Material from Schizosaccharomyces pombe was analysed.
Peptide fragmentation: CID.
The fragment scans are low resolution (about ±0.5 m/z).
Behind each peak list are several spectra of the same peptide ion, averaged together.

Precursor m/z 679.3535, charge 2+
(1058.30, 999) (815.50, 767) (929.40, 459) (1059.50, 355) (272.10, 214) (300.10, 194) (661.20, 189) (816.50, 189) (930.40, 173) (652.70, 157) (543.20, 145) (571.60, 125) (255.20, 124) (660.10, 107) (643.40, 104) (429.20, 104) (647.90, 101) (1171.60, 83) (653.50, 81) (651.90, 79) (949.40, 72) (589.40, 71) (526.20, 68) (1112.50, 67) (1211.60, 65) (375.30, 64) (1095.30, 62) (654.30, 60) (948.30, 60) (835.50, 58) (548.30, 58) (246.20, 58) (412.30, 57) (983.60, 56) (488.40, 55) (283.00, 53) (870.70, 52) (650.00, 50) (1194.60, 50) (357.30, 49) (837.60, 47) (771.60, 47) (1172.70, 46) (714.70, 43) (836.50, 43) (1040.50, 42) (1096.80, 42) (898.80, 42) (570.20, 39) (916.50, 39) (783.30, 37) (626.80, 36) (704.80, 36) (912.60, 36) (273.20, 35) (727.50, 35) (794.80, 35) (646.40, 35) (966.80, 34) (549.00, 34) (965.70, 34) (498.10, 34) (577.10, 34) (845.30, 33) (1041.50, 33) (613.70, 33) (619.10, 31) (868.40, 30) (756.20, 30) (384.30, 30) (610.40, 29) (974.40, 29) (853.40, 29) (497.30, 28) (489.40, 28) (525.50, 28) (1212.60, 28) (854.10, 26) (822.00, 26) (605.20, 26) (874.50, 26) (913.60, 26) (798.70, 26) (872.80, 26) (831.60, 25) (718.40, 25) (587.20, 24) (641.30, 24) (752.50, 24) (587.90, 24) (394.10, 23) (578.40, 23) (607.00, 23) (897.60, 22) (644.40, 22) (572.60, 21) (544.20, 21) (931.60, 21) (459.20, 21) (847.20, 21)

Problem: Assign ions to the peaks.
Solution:
246.20	y2
272.10	a2
300.10	b2
375.30	y3
429.20	b3
488.40	y4
526.20	b4-NH3
543.20	b4
544.20	b4 isotope
589.40	y5
718.40	y6
815.50	y7
816.50	y7 isotope
853.40	b7-NH3
929.40	y8
930.40	y8 isotope
1040.50	y9-H2O
1058.30	y9
1059.50	y9 isotope
1112.50	b9
1171.60	y10
1172.70	y10 isotope
1194.60	b10-NH3
1211.60	b10
1212.60	b10 isotope

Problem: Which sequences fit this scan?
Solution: WLENPETLEVK
Est. probability: 0.99

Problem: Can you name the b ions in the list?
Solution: b2, b3, b4, b9 and b10.